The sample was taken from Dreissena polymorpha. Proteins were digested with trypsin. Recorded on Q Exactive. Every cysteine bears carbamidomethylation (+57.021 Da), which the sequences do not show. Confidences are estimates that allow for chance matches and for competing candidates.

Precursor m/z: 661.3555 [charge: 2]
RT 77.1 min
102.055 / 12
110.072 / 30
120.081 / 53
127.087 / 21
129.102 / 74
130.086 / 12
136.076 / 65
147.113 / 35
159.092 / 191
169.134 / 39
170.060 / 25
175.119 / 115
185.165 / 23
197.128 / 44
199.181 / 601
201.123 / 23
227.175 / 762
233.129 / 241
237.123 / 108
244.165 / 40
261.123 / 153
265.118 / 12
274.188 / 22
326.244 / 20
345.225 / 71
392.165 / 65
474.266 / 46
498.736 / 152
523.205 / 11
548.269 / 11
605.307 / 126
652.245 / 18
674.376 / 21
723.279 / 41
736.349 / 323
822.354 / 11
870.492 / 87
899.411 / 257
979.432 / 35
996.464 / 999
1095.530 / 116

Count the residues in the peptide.
11 residues in total.

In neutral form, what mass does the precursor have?
1320.696 Da. Working: subtract the proton mass 1.00728 from the m/z, then multiply by 2.

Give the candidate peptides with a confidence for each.
LLVPYMMEAVR
Confidence in the match: 99%
Alternatives: -

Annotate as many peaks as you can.
Imm-E = 102.06; Imm-Y = 136.08; int. VP-CO = 169.13; y1 = 175.12; int. VP = 197.13; a2 = 199.18; b2 = 227.18; int. PY-CO = 233.13; int. PY = 261.12; y2 = 274.19; b3 = 326.24; y3 = 345.23; int. PYM = 392.17; y4 = 474.27; y8^2 = 498.74; int. PYMM = 523.21; y9^2 = 548.27; y5 = 605.31; int. PYMME = 652.25; int. PYMMEA = 723.28; y6 = 736.35; y7 = 899.41; y8-NH3 = 979.43; y8 = 996.46; y9 = 1095.53

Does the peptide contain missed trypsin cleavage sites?
There are none.

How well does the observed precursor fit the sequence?
The computed m/z is 661.3540; the error is therefore +2.3 ppm.

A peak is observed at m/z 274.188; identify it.
For m/z 274.188, the assignment is y2: the last 2 residues (VR), charge 1+.